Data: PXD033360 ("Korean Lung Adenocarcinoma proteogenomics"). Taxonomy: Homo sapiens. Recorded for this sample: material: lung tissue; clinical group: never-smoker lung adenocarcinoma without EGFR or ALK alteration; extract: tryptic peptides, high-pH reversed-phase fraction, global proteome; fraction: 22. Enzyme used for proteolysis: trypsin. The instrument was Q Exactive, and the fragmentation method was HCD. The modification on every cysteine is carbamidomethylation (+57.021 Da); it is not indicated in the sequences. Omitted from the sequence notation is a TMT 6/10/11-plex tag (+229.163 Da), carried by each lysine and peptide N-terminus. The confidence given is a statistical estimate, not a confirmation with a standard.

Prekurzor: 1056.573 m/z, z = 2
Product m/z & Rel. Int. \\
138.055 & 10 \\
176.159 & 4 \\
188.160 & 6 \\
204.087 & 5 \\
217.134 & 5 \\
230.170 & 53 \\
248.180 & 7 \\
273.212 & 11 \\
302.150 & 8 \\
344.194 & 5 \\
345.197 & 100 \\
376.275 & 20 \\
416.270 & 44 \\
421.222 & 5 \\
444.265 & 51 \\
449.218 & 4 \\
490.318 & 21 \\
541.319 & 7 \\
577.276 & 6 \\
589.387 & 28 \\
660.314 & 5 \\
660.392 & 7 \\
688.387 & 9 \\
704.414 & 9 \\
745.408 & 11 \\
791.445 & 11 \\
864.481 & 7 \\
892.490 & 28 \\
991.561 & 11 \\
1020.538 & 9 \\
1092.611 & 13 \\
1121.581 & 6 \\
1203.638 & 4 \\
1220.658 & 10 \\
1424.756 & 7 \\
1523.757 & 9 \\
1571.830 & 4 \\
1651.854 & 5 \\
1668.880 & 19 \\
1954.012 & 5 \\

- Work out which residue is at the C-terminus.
  That is lysine (K).

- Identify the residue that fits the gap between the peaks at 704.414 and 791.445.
  The distance between the peaks is 87.031, which fits the residue mass of serine (S), 87.032.

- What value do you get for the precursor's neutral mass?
  2111.131 Da = 2 × (m/z − 1.00728).

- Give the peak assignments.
  tag ion 230.170
internal-PFG 302.150
internal-VPF 344.194
b(1) 345.197
y(1) 376.275
a(2) 416.270
b(2) 444.265
internal-PFGF 449.218
y(2) 490.318
b(3) 541.319
internal-PFGFQ 577.276
y(3) 589.387
a(4) 660.392
b(4) 688.387
y(4) 704.414
b(5) 745.408
y(5) 791.445
y(7) 991.561
b(7) 1020.538
y(8) 1092.611
b(8) 1121.581
b(9) 1220.658
y(11) 1424.756
b(12) 1523.757
y(12) 1571.830
y(13)-NH3 1651.854
y(13) 1668.880

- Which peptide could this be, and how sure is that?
  DVPFGFQTVTSDVNK
Probability: 99%

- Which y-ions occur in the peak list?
  y1, y2, y3, y4, y5, y7, y8, y11, y12 and y13.

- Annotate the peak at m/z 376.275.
  Identity of m/z 376.275: y(1) - the last residue (K), charge 1+.

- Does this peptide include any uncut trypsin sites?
  Missed sites: 0.

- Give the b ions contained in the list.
  b1, b2, b3, b4, b5, b7, b8, b9 and b12.